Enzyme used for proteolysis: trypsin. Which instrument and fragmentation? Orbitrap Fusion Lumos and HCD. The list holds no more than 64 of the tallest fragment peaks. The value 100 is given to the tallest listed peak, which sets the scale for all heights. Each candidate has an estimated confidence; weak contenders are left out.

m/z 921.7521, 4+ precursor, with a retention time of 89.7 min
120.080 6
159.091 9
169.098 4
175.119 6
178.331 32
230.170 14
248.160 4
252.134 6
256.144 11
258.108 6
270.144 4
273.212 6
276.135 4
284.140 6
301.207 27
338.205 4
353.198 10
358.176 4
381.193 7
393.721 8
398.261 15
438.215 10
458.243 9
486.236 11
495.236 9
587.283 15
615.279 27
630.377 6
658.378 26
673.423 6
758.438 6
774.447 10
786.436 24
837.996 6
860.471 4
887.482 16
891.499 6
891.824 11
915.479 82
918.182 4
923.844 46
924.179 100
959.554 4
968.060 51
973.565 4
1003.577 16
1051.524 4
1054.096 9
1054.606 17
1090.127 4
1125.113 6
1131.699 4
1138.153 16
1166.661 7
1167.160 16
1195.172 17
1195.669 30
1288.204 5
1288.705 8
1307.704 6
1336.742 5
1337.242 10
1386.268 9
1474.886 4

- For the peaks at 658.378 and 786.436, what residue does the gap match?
  gap=128.058; residue=glutamine (Q); residue mass=128.059

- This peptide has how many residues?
  Peptide length = 31 residues.

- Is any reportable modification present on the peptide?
  Yes, specifically a TMT 6/10/11-plex tag on the N-terminus and a TMT 6/10/11-plex tag on K23.

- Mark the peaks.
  {"159.091": "immonium W", "169.098": "int PA", "175.119": "y1", "230.170": "tag ion", "252.134": "int PAT-H2O", "256.144": "int PW-CO", "258.108": "int QE", "270.144": "int PAT", "273.212": "a1", "284.140": "int PW", "301.207": "b1", "358.176": "int PPY", "381.193": "int PPW", "398.261": "b2", "438.215": "int PPWG", "486.236": "int PPYQ", "495.236": "int PPWGG", "615.279": "int PPYQE", "658.378": "b4", "673.423": "y11^2", "758.438": "a5", "774.447": "y8", "786.436": "b5", "837.996": "y14^2", "887.482": "a6", "891.499": "y24^3", "915.479": "b6", "923.844": "y25^3", "924.179": "y25^3 iso1", "959.554": "y16-NH3^2", "968.060": "y16^2", "1003.577": "y17^2", "1054.096": "y18^2", "1054.606": "y18^2 iso1", "1131.699": "y9", "1138.153": "y20^2", "1166.661": "y21^2", "1167.160": "y21^2 iso1", "1195.172": "y22^2", "1195.669": "y22^2 iso1", "1288.204": "y23^2", "1288.705": "y23^2 iso1", "1336.742": "y24^2", "1337.242": "y24^2 iso1", "1474.886": "y12"}

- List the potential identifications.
  [TMT6plex]-APPYQEPPWGGPATAPYSLETLK[TMT6plex]GGTILGTR (high, 99%)

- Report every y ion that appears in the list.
  y1, y8, y9, y11, y12, y14, y16, y17, y18, y20, y21, y22, y23, y24 and y25.

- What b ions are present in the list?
  b1, b2, b4, b5 and b6.

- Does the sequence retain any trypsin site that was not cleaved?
  No cut occurred after K23, so the count is 1.